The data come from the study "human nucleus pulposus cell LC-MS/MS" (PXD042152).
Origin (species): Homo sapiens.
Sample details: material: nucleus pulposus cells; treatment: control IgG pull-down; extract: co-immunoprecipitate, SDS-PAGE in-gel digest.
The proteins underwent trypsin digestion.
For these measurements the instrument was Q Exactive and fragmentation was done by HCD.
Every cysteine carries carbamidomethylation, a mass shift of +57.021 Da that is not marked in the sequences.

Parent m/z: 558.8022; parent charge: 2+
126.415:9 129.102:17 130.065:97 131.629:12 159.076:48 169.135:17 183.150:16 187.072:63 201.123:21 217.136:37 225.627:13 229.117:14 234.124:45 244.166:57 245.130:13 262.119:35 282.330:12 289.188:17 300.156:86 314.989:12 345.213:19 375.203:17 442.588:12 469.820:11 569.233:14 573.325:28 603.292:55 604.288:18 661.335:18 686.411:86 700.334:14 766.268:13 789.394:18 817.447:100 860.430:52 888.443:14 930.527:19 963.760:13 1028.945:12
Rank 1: DALMIS(fo)LTPK [0.85] or another sequence or form [0.15]
Modified residues: formylation on S6
Molecular formula: C49H85N11O16S
Theoretical neutral mass: 1115.5896 Da
Bond coverage: 6 of 9
Measured neutral mass: 1115.590 Da
Stretches of unproven order: D1-A2, S6-L7, P9-K10
Ion assignments:
| m/z | ion |
|---|---|
| 129.102 | y1-H2O |
| 159.076 | a2 |
| 187.072 | b2 |
| 201.123 | int IS(fo)-CO |
| 217.136 | int LM-CO |
| 229.117 | int IS(fo) |
| 244.166 | y2 |
| 245.130 | int LM |
| 300.156 | b3 |
| 345.213 | y3 |
| 573.325 | y5 |
| 686.411 | y6 |
| 817.447 | y7 |
| 930.527 | y8 |